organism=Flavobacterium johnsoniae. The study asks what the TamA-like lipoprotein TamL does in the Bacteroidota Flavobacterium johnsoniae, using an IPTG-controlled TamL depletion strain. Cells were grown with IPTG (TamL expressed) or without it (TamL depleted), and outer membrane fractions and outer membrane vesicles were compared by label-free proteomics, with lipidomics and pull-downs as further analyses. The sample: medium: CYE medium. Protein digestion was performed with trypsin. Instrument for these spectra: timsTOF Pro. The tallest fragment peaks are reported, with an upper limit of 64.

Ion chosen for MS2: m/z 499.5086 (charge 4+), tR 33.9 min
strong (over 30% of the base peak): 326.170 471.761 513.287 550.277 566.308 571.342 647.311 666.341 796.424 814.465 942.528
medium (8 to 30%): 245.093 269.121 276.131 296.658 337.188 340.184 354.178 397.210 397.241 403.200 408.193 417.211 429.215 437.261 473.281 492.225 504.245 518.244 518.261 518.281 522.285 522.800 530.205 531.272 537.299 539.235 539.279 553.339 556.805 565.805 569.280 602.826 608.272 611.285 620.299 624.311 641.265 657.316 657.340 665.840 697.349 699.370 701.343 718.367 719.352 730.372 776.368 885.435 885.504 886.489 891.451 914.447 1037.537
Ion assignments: internal-PVE (326.170), b3-H2O (337.188), internal-PYF (408.193), y9 2+ (471.761), y10-H2O 2+ (513.287), b9-H2O 2+ (518.244), b4 (518.261), y10 2+ (522.285), y5-H2O (553.339), y11-H2O 2+ (556.805), y11 2+ (565.805), y5 (571.342), internal-PYFEA (608.272), b5-H2O (647.311), y13-NH3 2+ (657.340), y13 2+ (665.840), y14-H2O 2+ (730.372), b6-H2O (776.368), y7 (814.465), y8 (885.504), y9 (942.528)
Leading candidate: EKPYFEASTGADKPVEVK
Chance of being right: 90%
Modifications: none
Chemical formula: C90H139N21O30
Calculated mass: 1993.9997 Da
Intensity explained: 42%
Backbone bonds with an ion: 8 of 17
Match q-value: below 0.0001
From protein: LemA protein (SAMN05444388_113102, A0A1M6S338)
Organism: Flavobacterium johnsoniae
Observed mass: 1994.005 Da
Order not fixed by the main ion series: E1-Y4, E6-A7, D12-K13, P14-K18